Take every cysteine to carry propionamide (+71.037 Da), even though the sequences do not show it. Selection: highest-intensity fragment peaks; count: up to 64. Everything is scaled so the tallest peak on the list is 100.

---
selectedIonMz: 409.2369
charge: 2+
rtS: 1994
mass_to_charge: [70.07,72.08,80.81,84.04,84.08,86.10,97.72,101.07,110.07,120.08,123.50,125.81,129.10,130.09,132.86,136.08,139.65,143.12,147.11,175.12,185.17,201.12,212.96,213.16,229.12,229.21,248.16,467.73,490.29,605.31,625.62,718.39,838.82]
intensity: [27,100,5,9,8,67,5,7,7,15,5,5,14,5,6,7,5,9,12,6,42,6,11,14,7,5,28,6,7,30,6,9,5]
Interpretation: VLDLETK (prob. 99%)
Molecular formula: C36H64N8O13
Theoretical neutral mass: 816.4593 Da
Error: -0.0 ppm
Backbone bonds with an ion: 5 of 6
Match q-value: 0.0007
Protein match: NHL repeat-containing protein 2 (NHLRC2, A4IF69)
Protein positions: 558-564
Organism: Bos taurus
What each peak is:
| m/z | ion |
|---|---|
| 147.11 | y1 |
| 248.16 | y2 |
| 490.29 | y4 |
| 605.31 | y5 |
| 718.39 | y6 |
| 213.16 | b2 |
| 129.10 | y1-H2O |
| 130.09 | y1-NH3 |
| 185.17 | a2 |
| 201.12 | internal LD-CO |
| 229.12 | internal LD |
| 72.08 | imm(V) |
| 84.04 | imm(E-H2O) |
| 84.08 | imm(K-NH3) |
| 86.10 | imm(L/I) |

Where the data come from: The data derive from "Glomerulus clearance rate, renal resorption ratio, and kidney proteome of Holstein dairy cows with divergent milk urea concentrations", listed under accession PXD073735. Species of origin: Bos taurus. Conditions of this sample: strain: German Holstein; material: kidney cortex and medulla; medium: total mixed ration, 15% crude protein. Enzyme: trypsin. The mass spectrometer was Q Exactive HF.